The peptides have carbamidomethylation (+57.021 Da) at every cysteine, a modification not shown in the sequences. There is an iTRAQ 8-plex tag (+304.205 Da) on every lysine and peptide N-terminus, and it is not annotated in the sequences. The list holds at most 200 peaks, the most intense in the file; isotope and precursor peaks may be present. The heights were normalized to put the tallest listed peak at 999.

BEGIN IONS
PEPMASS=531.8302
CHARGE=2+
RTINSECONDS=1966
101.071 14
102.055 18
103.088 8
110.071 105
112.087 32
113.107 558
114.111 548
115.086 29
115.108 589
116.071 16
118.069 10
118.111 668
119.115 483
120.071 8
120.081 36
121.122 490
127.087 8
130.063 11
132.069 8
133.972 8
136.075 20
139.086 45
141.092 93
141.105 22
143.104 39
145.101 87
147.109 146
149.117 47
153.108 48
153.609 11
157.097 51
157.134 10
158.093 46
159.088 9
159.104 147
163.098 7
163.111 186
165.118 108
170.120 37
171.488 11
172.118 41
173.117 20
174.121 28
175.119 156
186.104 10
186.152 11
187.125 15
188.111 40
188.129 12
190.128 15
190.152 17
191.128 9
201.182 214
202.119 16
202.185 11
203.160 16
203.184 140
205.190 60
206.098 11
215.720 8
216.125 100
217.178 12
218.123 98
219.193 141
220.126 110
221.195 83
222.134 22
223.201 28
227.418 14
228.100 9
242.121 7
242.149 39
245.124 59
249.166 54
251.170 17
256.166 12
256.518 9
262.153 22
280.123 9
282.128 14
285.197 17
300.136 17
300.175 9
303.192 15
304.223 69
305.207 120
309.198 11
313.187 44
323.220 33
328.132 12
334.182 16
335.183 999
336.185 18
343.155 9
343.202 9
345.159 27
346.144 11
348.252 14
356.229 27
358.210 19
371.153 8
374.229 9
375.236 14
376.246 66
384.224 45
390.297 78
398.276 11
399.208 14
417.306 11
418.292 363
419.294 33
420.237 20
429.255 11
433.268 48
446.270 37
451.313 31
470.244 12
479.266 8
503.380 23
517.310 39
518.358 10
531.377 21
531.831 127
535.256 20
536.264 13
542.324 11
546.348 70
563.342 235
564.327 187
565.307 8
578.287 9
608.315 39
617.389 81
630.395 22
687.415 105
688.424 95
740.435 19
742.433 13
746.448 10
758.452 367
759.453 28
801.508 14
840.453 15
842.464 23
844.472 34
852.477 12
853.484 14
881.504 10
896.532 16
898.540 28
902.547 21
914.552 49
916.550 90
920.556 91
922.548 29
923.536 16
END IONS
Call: AGLAAISR (90%)
Modifications: only the fixed ones
Chemical formula: C39[13C]7H83N14[15N]O13
Intensity explained: 41%
Bond coverage: 7 of 7
Precursor neutral mass: 1061.646 Da
Order not shown by the fragments: none
Interpreted peaks: 118.111 -> reporter; 115.108 -> reporter; 113.107 -> reporter; 114.111 -> reporter; 121.122 -> reporter; 119.115 -> reporter; 175.119 -> y1; 531.831 -> p^2+; 687.415 -> y7; 688.424 -> y7 isotope; 617.389 -> b4; 546.348 -> b3; 376.246 -> b1; 245.124 -> y2-17; 433.268 -> b2; 158.093 -> y1-17; 517.310 -> y5; 446.270 -> y4; 112.087 -> imm R-17; 262.153 -> y2; 630.395 -> y6; 358.210 -> y3-17; 375.236 -> y3; 348.252 -> a1; 801.508 -> b6; 518.358 -> a3

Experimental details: The sample was prepared from Capra hircus. Enzyme used for proteolysis: trypsin. Instrument: Q Exactive HF.